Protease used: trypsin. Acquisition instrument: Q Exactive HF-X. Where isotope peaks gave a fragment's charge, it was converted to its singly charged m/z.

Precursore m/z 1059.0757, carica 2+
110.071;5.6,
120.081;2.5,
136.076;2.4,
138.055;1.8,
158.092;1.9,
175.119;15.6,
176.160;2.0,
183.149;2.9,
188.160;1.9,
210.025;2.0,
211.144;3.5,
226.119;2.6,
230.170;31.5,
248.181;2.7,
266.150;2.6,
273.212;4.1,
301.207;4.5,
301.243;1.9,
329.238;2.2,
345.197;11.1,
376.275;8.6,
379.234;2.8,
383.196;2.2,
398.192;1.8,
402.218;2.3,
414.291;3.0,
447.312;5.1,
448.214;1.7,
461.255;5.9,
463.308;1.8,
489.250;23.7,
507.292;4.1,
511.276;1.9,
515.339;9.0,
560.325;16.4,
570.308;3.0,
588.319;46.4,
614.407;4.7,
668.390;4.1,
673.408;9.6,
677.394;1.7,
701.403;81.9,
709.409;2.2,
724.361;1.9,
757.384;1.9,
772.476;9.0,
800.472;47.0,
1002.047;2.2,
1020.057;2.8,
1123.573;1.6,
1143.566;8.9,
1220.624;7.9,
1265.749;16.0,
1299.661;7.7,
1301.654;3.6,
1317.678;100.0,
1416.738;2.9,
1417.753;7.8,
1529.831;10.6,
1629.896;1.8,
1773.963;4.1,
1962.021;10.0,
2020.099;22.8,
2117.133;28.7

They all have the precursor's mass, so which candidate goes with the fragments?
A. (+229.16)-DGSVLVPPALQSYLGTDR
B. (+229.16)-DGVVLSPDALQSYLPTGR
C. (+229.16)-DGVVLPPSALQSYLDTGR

(+229.16)-DGSVLVPPALQSYLGTDR, listed as A. Matched b and y ions by option: 14 for A, 6 for B and 6 for C.

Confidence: high
Annotated peaks:
175.119  y1 +R
448.214  y4 +GTD
724.361  y6 +YL
1123.573  y10
1220.624  y11 +P
1317.678  y12 +P
1416.738  y13 +V
1529.831  y14 +L
345.197  b1 +(+229.16)-D
402.218  b2 +G
489.250  b3 +S
588.319  b4 +V
701.403  b5 +L
800.472  b6 +V
158.092  y1-NH3
1299.661  y12-H2O
570.308  b4-H2O
461.255  a3
560.325  a4
673.408  a5
772.476  a6
2117.133  p
266.150  int PPA
379.234  int PPAL
507.292  int PPALQ
136.076  imm. Y
230.170  cleaved tag